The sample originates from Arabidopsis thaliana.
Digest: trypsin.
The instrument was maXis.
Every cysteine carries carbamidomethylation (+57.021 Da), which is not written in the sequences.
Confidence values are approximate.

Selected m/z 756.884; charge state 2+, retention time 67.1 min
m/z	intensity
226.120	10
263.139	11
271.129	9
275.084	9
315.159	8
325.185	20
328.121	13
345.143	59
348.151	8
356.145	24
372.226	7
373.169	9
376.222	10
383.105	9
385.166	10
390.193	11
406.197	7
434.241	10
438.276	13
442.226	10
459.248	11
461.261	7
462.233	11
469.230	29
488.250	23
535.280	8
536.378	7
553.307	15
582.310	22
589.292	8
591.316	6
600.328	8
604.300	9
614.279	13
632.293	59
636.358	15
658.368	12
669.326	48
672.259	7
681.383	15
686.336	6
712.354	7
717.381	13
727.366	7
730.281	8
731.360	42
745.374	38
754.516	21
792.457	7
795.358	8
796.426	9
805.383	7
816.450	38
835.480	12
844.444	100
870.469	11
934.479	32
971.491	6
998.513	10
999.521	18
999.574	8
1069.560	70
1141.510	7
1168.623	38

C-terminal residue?
That is tyrosine (Y).

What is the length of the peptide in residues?
Its length is 13 residues.

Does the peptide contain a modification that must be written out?
No, nothing to report.

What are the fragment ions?
mz,ion
345.14,y(2)
669.33,y(6)
469.23,b(4)
582.31,b(5)
745.37,b(6)
844.44,b(7)
998.51,b(9)
1069.56,b(10)
1168.62,b(11)
727.37,b(6)-H2O
717.38,a(6)
816.45,a(7)
226.12,int. PGA
325.19,int. VPGA
356.15,int. PEE
376.22,int. LYV
406.20,int. ELY
488.25,int. PGAVY
632.29,int. PEELY
731.36,int. PEELYV

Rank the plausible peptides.
LPEELYVPGAVYY
P(correct): 99%

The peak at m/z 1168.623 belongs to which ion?
mz=1168.623; ion=b(11); description=the first 11 residues (LPEELYVPGAV), charge 1+

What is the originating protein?
Alpha/beta-Hydrolases superfamily protein (MHK10.17, F4IN30), residues 463 to 475; it is shared, with other genes numbering 2.

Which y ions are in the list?
y2 and y6.